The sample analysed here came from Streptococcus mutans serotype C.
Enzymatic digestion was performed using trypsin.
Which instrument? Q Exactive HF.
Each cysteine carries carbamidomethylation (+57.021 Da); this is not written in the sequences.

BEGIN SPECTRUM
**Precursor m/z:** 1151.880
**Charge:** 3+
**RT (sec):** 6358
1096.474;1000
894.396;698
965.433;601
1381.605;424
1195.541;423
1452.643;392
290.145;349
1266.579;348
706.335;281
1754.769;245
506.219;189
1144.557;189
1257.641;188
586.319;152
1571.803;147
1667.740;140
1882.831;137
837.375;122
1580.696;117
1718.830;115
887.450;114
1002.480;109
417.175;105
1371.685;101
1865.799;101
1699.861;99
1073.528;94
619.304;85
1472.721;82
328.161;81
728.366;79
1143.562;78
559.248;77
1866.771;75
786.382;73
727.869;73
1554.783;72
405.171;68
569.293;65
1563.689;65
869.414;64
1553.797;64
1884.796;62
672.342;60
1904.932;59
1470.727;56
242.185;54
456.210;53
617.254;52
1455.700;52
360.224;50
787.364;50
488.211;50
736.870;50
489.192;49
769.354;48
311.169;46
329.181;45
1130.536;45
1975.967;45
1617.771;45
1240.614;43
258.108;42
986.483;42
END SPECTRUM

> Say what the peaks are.
y(2)+ +DR 290.145 | y(3)+ +D 405.171 | y(4)+ +T 506.219 | y(5)+ +I 619.304 | y(6)+ +S 706.335 | y(7)+ +M 837.375 | y(8)+ +G 894.396 | y(9)+ +A 965.433 | y(10)+ +M 1096.474 | y(11)+ +V 1195.541 | y(12)+ +A 1266.579 | y(13)+ +D 1381.605 | y(14)+ +A 1452.643 | y(15)+ +Q 1580.696 | y(16)+ +S 1667.740 | y(17)+ +S 1754.769 | y(18)+ +Q 1882.831 | b(2)+ +IK 242.185 | b(5)+ +TEN 586.319 | b(9)+ 1002.480 | b(10)+ +A 1073.528 | b(11)+ +A 1144.557 | b(12)+ +L 1257.641 | b(13)+ +N 1371.685 | b(14)+ +T 1472.721 | b(14)++ 736.870 | b(15)+ +V 1571.803 | b(16)+ +Q 1699.861 | y(4)-H2O+ 488.211 | y(4)-NH3+ 489.192 | y(18)-NH3+ 1865.799 | b(5)-NH3+ 569.293 | b(12)-NH3+ 1240.614 | b(14)-NH3+ 1455.700 | b(14)-H2O++ 727.869 | b(15)-H2O+ 1553.797 | b(15)-NH3+ 1554.783 | int DAA 258.108 | int LNT-H2O 311.169 | int LNT 329.181 | int PGFD 417.175 | int PGFDAA 559.248 | b(14)-H2O++ iso1 728.366

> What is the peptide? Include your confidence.
IKTENPGFDAALNTVQSSQADAVMAGMSITDDR
How sure: very high, 99%

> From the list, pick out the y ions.
y2, y3, y4, y5, y6, y7, y8, y9, y10, y11, y12, y13, y14, y15, y16, y17 and y18.

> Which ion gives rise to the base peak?
m/z: 1096.474 | Ion: y(10)+ | Description: the last 10 residues (MAGMSITDDR), charge 1+

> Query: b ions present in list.
b2, b5, b9, b10, b11, b12, b13, b14, b15 and b16.

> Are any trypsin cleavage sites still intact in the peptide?
1 (after K2).